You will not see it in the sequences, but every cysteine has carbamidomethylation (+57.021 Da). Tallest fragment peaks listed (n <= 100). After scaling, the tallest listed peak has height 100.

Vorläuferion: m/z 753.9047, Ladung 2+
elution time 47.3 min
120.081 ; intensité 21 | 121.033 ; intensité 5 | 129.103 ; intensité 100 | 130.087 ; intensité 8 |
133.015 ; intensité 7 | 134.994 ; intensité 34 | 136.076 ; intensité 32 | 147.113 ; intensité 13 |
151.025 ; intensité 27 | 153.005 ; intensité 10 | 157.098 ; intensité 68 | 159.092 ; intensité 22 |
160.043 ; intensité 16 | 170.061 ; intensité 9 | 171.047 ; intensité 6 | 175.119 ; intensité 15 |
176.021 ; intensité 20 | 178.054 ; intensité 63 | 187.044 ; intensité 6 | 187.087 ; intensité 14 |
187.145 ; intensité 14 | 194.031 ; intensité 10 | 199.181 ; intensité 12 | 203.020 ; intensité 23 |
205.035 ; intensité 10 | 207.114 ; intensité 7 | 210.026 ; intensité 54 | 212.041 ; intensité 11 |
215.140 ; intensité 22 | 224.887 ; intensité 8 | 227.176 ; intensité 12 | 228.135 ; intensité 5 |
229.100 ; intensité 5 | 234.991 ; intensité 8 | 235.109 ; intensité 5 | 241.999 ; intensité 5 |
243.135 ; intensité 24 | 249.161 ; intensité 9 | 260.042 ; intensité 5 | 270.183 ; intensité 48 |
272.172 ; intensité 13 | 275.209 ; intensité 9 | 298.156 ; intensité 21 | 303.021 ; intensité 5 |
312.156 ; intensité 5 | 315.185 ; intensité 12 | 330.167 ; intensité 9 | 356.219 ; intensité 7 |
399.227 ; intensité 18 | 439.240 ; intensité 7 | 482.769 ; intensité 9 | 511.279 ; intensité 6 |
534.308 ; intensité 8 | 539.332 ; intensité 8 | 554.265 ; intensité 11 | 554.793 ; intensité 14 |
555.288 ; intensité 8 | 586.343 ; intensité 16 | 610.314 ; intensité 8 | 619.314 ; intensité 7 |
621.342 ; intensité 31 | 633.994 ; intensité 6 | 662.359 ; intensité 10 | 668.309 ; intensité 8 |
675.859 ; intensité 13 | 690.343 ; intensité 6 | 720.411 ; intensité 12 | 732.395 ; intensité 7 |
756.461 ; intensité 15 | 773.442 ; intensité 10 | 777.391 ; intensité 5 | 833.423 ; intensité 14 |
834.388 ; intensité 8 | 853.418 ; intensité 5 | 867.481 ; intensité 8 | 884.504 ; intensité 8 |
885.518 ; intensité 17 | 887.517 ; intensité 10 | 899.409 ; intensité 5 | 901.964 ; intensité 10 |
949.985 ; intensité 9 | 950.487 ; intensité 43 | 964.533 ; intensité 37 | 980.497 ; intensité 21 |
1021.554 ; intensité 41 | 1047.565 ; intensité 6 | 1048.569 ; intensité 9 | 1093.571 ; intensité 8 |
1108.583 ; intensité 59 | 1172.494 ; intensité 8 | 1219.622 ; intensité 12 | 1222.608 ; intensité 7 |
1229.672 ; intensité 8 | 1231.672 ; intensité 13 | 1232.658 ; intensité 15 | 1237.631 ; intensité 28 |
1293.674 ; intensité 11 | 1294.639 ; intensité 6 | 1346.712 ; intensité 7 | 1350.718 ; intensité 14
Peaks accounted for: 120.081 imm(F), 129.103 a1, 130.087 y1-NH3, 147.113 y1, 157.098 b1, 270.183 b2, 275.209 y2, 312.156 internal LES-H2O, 330.167 internal LES, 399.227 b3, 482.769 y8^2, 511.279 y9^2, 534.308 y4, 554.793 y10^2, 610.314 y11-H2O^2, 619.314 y11^2, 621.342 y5, 675.859 y12^2, 720.411 y6, 867.481 y7, 964.533 y8, 1021.554 y9, 1108.583 y10, 1219.622 y11-H2O, 1237.631 y11, 1350.718 y12
Candidate sequences:
- [Carbamyl]-ILESGPFVSCVKK (prob. 85%)
- something unlisted (prob. 15%)
Mods: carbamylation on the N-terminus
Calculated mass: 1505.7912 Da
Precursor error: +2.4 ppm
Matched intensity: 39%
Protein match: Serotransferrin (TF, Q29443)
Order not shown by the fragments: C10-V11

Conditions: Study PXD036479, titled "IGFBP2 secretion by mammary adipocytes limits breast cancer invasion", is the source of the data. Species sampled: Homo sapiens. For digestion, trypsin was used. The spectra come from Q Exactive HF, and fragmentation was by HCD.